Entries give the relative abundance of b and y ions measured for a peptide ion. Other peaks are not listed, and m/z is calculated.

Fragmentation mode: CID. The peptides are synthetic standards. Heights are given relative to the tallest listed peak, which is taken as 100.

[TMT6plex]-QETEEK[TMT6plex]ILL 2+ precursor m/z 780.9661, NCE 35
• 715.528(100) y4+
• 658.877(59) b7++
• 602.335(34) b6++
• 717.362(11) b4+
• 846.404(11) b5+
• 1074.661(11) y7+
• 487.271(10) b2+
• 588.319(9) b3+
• 1203.662(8) b6+
• 358.229(7) b1+
• 844.570(7) y5+
• 973.613(3) y6+

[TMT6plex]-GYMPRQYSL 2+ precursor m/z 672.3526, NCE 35
• 581.295(100) b3+
• 417.728(45) b5++
• 763.410(38) y6+
• 450.255(36) b2+
• 606.805(36) b8++
• 563.289(26) b7++
• 894.450(22) y7+
• 481.758(20) b6++
• 1057.514(12) y8+
• 834.449(11) b5+
• 287.192(9) b1+
• 219.134(4) y2+
• 382.197(2) y3+
• 510.256(2) y4+
• 666.357(2) y5+
• 678.348(2) b4+
• 1125.571(2) b7+
• 529.260(1) y8++
• 962.508(1) b6+

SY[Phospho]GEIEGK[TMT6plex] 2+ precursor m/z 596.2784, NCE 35
• 562.340(100) y3+
• 433.297(89) y2+
• 675.424(49) y4+
• 517.133(43) b4+
• 861.488(29) y6+
• 331.069(26) b2+
• 630.217(26) b5+
• 759.260(23) b6+
• 376.276(10) y1+
• 388.090(5) b3+
• 804.466(5) y5+
• 816.281(4) b7+
• 552.762(2) y7++

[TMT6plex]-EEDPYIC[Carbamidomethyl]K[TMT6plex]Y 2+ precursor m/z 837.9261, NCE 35
• 603.282(100) b3+
• 1072.570(88) y6+
• 699.370(11) y3+
• 747.389(11) b8++
• 488.255(10) b2+
• 1187.597(7) y7+
• 359.213(6) b1+
• 976.482(6) b6+
• 700.335(5) b4+
• 812.454(4) y4+
• 863.398(4) b5+
• 539.339(3) y2+
• 1316.639(3) y8+
• 1136.513(2) b7+
• 975.517(1) y5+

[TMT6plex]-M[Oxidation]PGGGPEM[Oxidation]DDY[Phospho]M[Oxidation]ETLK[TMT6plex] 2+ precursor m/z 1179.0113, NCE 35
• 990.912(100) y15++
• 1109.515(97) y6+
• 1980.817(91) y15+
• 1133.480(83) b9+
• 1224.542(77) y7+
• 377.206(68) b1+
• 1248.507(67) b10+
• 376.276(58) y1+
• 1981.747(52) b15+
• 871.418(33) b7+
• 1018.453(33) b8+
• 645.323(25) b5+
• 1339.569(25) y8+
• 1486.604(25) y9+
• 590.407(24) y3+
• 942.386(22) y14++
• 1767.615(18) b13+
• 489.360(17) y2+
• 588.301(17) b4+
• 1769.721(17) y12+
• 1712.700(13) y11+
• 1826.743(13) y13+
• 1883.764(13) y14+
• 856.854(12) y11++
• 474.258(11) b2+
• 719.450(10) y4+
• 808.327(10) y10++
• 885.364(10) y12++
• 531.280(7) b3+
• 866.485(5) y5+
• 742.376(4) b6+
• 1491.537(4) b11+
• 670.288(3) y8++
• 913.875(3) y13++
• 1615.647(3) y10+
• 1868.663(3) b14+
• 743.806(1) y9++
• 1638.573(1) b12+